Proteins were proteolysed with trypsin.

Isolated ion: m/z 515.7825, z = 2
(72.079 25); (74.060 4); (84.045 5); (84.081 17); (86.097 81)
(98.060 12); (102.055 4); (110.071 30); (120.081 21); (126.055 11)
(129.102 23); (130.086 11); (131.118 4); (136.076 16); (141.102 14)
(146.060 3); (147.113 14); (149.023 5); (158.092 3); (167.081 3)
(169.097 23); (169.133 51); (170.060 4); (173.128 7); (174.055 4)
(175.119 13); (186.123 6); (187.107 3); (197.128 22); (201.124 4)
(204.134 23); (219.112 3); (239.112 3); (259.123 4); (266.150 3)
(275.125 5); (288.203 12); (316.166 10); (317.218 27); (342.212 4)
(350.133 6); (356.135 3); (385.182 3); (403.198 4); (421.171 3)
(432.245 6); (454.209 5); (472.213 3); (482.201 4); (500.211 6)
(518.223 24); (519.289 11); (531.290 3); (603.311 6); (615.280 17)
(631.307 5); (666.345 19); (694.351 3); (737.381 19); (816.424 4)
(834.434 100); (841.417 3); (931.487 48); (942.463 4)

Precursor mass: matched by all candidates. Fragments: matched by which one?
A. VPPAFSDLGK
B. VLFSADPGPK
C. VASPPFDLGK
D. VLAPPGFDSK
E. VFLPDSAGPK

A = VPPAFSDLGK. For the b and y ions, the match counts are 9 for A, 2 for B, 5 for C, 2 for D and 2 for E.

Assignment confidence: confident, 99%
Peak annotations: y8 834.43, imm L/I 86.10, a2 169.13, y9 931.49, y3 317.22, imm V 72.08, internal PAFSD 518.22, y2 204.13, internal PA 169.10, y1-18 129.10, b2 197.13, imm F 120.08, y6 666.35, y7 737.38, imm K-17 84.08, internal PPAFSD 615.28, y1 147.11, internal PA-28 141.10, y1-17 130.09, internal PAF 316.17, y2-18 186.12, internal FSD 350.13, y4 432.25, internal PAFSDL 631.31, y8-18 816.42, internal PAFS 403.20, internal PPA 266.15, internal AFSD 421.17, y2-17 187.11, internal AF 219.11